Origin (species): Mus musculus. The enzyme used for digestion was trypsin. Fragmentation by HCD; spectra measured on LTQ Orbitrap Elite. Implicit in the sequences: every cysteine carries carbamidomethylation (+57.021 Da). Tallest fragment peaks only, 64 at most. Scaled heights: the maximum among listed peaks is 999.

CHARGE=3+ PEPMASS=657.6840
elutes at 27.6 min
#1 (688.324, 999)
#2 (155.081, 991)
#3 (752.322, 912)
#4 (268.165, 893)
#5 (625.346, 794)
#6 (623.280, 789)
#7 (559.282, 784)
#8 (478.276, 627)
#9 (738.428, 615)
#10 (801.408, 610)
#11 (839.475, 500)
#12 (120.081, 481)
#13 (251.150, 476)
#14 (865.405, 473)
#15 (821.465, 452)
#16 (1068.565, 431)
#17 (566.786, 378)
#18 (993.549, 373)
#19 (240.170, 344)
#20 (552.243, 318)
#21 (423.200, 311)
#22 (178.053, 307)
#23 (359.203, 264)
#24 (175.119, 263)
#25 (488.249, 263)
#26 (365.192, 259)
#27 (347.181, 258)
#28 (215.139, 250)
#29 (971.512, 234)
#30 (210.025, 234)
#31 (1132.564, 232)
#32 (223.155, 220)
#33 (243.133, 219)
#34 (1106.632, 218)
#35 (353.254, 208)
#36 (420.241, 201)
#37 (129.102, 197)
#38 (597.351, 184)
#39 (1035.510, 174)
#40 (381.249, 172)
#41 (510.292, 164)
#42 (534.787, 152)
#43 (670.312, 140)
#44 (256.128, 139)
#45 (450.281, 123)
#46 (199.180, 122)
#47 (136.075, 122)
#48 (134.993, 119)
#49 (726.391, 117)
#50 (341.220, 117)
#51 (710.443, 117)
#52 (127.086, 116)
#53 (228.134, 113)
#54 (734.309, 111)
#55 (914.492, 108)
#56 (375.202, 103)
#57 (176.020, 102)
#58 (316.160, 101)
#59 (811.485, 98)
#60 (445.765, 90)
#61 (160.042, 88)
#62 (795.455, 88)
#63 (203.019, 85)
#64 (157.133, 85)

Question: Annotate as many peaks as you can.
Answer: 175.119 [y1 +R]; 423.200 [y3 +TM[Oxidation]]; 552.243 [y4 +E]; 623.280 [y5 +A]; 752.322 [y6 +E]; 865.405 [y7 +L]; 1035.510 [y9 +GL]; 1132.564 [y10 +P]; 566.786 [y10^2+]; 251.150 [b2 +HL]; 365.192 [b3 +N]; 478.276 [b4 +L]; 625.346 [b5 +F]; 738.428 [b6 +L]; 839.475 [b7 +T]; 420.241 [b7^2+]; 993.549 [b9 +PG]; 1106.632 [b10 +L]; 359.203 [y3-64]; 559.282 [y5-64]; 688.324 [y6-64]; 734.309 [y6-18]; 801.408 [y7-64]; 914.492 [y8-64]; 971.512 [y9-64]; 1068.565 [y10-64]; 534.787 [y10-64^2+]; 347.181 [b3-18]; 821.465 [b7-18]; 223.155 [a2]; 450.281 [a4]; 597.351 [a5]; 811.485 [a7]; 127.086 [int. PG-28]; 155.081 [int. PG]; 215.139 [int. LT]; 228.134 [int. LN]; 243.133 [int. LE]; 256.128 [int. TPG]; 268.165 [int. PGL]; 341.220 [int. LNL]; 375.202 [int. NLF]; 381.249 [int. PGLL]; 510.292 [int. PGLLE]; 120.081 [immonium F]

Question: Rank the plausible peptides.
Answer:
* HLNLFLTPGLLEAETM[Oxidation]R 99%

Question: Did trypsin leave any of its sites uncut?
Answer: No.

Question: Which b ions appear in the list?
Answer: b2, b3, b4, b5, b6, b7, b9 and b10.

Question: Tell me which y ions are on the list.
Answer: y1, y3, y4, y5, y6, y7, y9 and y10.